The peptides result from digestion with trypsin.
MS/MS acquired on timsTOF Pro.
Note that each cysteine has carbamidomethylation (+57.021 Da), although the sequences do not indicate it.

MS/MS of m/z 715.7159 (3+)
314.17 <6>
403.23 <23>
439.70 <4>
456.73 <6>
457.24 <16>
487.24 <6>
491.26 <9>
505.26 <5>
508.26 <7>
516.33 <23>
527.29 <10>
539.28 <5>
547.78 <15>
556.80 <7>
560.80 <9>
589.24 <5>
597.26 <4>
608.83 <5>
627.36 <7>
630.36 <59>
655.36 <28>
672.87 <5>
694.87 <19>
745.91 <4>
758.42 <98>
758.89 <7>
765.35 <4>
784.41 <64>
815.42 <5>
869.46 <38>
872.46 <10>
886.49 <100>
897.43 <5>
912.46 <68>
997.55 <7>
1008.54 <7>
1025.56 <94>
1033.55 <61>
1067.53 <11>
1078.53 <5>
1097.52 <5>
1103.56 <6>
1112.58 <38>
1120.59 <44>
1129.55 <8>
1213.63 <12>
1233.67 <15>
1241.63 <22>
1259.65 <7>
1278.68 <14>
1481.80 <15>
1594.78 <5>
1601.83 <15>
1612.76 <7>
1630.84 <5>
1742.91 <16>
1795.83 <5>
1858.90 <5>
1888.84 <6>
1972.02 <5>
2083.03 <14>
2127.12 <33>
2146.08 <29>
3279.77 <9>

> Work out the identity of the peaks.
403.23: y3
456.73: b7^2
516.33: y4
527.29: b4
547.78: b9-H2O^2
556.80: b9^2
560.80: y9^2
608.83: y10-NH3^2
627.36: a5
630.36: y5
655.36: b5
672.87: y11-NH3^2
758.42: y6
784.41: b6
815.42: b13^2
869.46: y7-NH3
886.49: y7
912.46: b7
997.55: a8
1008.54: b8-NH3
1025.56: b8
1033.55: y8
1103.56: y9-NH3
1112.58: b9
1120.59: y9
1233.67: y10
1241.63: b10-H2O
1259.65: b10
1601.83: y13-NH3
1612.76: b13-NH3
1742.91: b14
1858.90: y15-NH3

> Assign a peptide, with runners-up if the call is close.
IREQQEQLSFQQNLIDR
Reliability: near certain, 99%
Alternative assignments: nothing close

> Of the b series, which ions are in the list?
b4, b5, b6, b7, b8, b9, b10, b13 and b14.

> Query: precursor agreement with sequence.
The expected m/z is 715.7064, making the error +13.2 ppm.

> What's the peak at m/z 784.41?
Assignment for m/z 784.41: b6, i.e. the first 6 residues (IREQQE), charge 1+.

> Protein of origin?
TRAF family member-associated NF-kappa-B activator (Tank, P70347), residues 76 to 92.